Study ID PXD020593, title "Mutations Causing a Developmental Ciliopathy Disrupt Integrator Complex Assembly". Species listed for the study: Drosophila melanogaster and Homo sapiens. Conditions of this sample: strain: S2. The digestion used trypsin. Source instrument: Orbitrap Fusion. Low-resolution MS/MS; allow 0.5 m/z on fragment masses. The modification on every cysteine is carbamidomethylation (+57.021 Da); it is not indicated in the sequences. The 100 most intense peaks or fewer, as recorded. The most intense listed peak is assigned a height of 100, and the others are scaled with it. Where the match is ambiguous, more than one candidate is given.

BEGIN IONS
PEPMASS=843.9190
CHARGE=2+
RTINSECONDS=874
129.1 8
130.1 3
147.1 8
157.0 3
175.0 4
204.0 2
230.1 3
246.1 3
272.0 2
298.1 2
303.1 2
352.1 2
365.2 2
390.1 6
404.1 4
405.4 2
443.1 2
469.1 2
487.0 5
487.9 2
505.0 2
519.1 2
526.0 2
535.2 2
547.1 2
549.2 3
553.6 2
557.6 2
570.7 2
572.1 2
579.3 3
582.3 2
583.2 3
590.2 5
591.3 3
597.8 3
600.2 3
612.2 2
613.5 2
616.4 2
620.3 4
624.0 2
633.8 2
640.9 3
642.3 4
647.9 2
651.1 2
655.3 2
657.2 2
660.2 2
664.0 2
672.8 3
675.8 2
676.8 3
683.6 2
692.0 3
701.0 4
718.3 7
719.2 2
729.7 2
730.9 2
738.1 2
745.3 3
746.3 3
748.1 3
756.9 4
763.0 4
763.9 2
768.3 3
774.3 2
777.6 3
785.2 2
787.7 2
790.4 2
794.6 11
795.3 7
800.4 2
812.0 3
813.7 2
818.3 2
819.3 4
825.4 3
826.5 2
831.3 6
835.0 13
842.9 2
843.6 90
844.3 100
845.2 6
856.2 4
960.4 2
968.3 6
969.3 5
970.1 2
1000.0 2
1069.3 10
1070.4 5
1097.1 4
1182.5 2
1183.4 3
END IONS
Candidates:
#1 SSNDTITHIQAESGVK (secure)
Mods: none; Molecular formula: C69H115N21O28; Precursor mass error: +0.8 ppm; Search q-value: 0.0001; Protein match: EG:EG0003.2 protein (Fbgn0014870;psi protein) (Psi, O96828); Organism: Drosophila melanogaster; Precursor neutral mass: 1685.823 Da
Matched peaks:
246.1 y2
303.1 y3
390.1 y4
519.1 y5
590.2 y6
718.3 y7
831.3 y8
968.3 y9
1069.3 y10
535.2 y10²⁺
1182.5 y11
642.3 y12²⁺
756.9 y14²⁺
800.4 y15²⁺
175.0 b2
404.1 b4
505.0 b5
856.2 b8
129.1 y1-H2O
157.0 b2-H2O
272.0 b3-NH3
487.0 b5-H2O
600.2 b6-H2O
147.1 y1 or a2
835.0 precursor-H2O²⁺
1070.4 y10 13C